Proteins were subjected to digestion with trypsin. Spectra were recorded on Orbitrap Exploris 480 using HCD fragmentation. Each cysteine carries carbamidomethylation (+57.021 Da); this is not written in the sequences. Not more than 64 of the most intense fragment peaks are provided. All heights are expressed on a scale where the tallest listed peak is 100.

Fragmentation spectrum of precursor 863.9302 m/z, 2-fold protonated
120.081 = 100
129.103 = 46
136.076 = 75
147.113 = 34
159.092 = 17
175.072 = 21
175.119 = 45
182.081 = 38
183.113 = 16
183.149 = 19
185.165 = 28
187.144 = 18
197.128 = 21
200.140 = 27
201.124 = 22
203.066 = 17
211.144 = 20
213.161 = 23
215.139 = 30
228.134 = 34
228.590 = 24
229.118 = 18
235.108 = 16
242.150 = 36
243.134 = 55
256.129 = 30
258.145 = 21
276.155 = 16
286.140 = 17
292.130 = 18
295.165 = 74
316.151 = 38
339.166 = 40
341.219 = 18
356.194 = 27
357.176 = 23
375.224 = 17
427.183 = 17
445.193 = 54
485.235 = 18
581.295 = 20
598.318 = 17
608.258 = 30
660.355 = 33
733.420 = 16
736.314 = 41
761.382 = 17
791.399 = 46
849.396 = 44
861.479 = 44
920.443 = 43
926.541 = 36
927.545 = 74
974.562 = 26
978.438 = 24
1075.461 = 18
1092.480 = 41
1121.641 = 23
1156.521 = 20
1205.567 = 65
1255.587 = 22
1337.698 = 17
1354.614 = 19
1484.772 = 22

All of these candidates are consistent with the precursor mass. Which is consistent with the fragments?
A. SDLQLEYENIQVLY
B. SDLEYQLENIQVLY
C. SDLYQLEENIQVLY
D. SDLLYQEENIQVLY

Choose B, SDLEYQLENIQVLY. In terms of matched b and y ions, the counts are 8 for A, 11 for B, 8 for C and 8 for D.

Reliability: 0.99
Peak labels:
ion	m/z
imm Y	136.076
a2	175.072
y1	182.081
b2	203.066
y2	295.165
b3	316.151
int. LEN-H2O	339.166
int. IQV	341.219
int. NIQ	356.194
int. LEN	357.176
b4-H2O	427.183
b4	445.193
int. QLEN	485.235
b5	608.258
b6	736.314
b7	849.396
b8	978.438
b9-NH3	1075.461
b9	1092.480
b10	1205.567